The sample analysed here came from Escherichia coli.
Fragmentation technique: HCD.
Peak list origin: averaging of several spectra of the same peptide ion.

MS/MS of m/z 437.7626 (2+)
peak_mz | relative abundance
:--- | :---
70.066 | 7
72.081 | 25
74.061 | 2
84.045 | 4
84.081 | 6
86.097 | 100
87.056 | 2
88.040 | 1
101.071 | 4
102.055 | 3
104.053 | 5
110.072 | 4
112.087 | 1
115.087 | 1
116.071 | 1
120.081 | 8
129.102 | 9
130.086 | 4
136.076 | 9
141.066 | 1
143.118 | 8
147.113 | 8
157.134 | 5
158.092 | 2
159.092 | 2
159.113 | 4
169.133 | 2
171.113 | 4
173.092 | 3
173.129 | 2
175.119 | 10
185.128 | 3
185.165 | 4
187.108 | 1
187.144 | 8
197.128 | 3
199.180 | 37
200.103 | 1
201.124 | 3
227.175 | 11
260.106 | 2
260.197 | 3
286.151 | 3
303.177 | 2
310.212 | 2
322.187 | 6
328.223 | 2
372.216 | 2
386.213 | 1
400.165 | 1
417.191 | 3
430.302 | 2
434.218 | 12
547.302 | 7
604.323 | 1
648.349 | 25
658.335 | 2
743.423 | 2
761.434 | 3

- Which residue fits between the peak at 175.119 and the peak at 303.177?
  Delta = 128.058; match: glutamine (Q) (residue mass 128.059).

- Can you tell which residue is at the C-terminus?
  R (arginine).

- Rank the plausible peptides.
    LLTIMQR 99%

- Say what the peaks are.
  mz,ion
86.097,imm L/I
199.180,a2
648.349,y5
434.218,y3
227.175,b2
175.119,y1
547.302,y4
104.053,imm M
84.045,imm Q-NH3
101.071,imm Q
761.434,y6
286.151,y2-NH3
417.191,y3-NH3
310.212,b3-H2O
303.177,y2
743.423,y6-H2O
158.092,y1-NH3
74.061,imm T
328.223,b3
260.106,internal-MQ
372.216,y6-H2O(2+)
112.087,imm R-NH3

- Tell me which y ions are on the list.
  y1, y2, y3, y4, y5 and y6.

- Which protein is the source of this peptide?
  Nucleoside triphosphate pyrophosphohydrolase (mazG, P0AEY3), residues 7 to 13.

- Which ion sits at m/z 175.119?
  Assignment for m/z 175.119: y1, i.e. the last residue (R), charge 1+.